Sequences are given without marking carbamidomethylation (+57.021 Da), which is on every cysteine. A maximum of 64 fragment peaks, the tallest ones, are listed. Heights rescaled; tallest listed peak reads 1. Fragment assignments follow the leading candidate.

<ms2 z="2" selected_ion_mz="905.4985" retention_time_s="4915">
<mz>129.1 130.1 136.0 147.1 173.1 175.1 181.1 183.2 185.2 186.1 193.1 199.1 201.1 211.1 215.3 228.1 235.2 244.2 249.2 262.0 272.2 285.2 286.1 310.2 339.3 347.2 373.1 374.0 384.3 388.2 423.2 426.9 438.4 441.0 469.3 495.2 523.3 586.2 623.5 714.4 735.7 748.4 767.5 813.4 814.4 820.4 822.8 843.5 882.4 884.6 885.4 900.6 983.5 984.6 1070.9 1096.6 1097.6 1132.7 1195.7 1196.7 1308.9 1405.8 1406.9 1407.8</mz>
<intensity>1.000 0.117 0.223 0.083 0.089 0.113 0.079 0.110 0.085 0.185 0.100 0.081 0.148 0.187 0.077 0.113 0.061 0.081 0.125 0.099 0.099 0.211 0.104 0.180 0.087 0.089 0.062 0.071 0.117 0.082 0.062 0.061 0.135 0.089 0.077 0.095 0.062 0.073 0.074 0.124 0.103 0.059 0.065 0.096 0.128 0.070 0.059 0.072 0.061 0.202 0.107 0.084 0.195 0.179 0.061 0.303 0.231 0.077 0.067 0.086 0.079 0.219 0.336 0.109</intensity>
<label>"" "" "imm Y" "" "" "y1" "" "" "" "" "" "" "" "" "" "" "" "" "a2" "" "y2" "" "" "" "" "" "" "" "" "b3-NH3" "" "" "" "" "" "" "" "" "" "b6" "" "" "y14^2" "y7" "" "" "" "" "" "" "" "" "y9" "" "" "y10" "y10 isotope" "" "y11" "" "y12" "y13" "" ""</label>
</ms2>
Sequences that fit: {"EFKPLVLVAGYSAYPR": 0.99}
Modifications: none
Elemental formula: C87H132N20O22
Calculated mass: 1808.9825 Da
Precursor error: -0.0 ppm
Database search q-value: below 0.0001
Measured neutral mass: 1808.982 Da

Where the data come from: The sample was obtained from Mycolicibacterium smegmatis. Sample conditions: material: whole cells; medium: Middlebrook 7H9; time: mid-exponential phase (OD600 0.8); genotype: wild type. Enzyme used for proteolysis: trypsin. The instrument used was Orbitrap Fusion. Fragment masses are of low resolution, good to about 0.5 m/z.